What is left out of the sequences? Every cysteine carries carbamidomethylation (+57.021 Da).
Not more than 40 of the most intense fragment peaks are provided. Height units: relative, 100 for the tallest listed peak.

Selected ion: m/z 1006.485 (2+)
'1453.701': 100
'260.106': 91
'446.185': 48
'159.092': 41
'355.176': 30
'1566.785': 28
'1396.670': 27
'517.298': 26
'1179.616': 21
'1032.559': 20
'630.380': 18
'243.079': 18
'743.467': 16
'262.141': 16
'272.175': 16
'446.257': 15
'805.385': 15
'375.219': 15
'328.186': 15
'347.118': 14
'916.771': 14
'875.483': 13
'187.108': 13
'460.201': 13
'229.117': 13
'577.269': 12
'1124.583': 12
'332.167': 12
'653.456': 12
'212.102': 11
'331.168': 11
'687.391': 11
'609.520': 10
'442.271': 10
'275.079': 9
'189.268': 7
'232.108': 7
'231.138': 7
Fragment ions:
y2 +DK 262.141
y3 +I 375.219
y4 +A 446.257
y5 +A 517.298
y6 +L 630.380
y7 +I 743.467
y10 +SSD 1032.559
y11 +F 1179.616
y13 +GC 1396.670
y14 +G 1453.701
y15 +L 1566.785
b2 +VC 260.106
b3 +W 446.185
a2 232.108
int DI 229.117
int GGC 275.079
int CW 347.118
int CWL 460.201
imm W 159.092
Plausible peptides: {"VCWLGGCFSSDILAAIDK": "confident, 99%"}
Mods: only the fixed ones
Chemical formula: C89H138N22O27S2
Share of listed intensity explained: 68%
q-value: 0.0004
Residues whose order the peaks leave open: V1-C2, G6-C7, S9-D11, D17-K18

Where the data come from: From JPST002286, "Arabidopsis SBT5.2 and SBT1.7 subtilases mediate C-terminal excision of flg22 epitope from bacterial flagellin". The sample: organism: Arabidopsis thaliana; strain: Columbia; material: native 2D gel piece of submerged culture medium; genotype: wild type; medium: B5 liquid medium with 1% sucrose; extract: in-gel Lys-C/trypsin digest. Cleaved with trypsin. The instrument in this experiment was Q Exactive; ions were fragmented by HCD.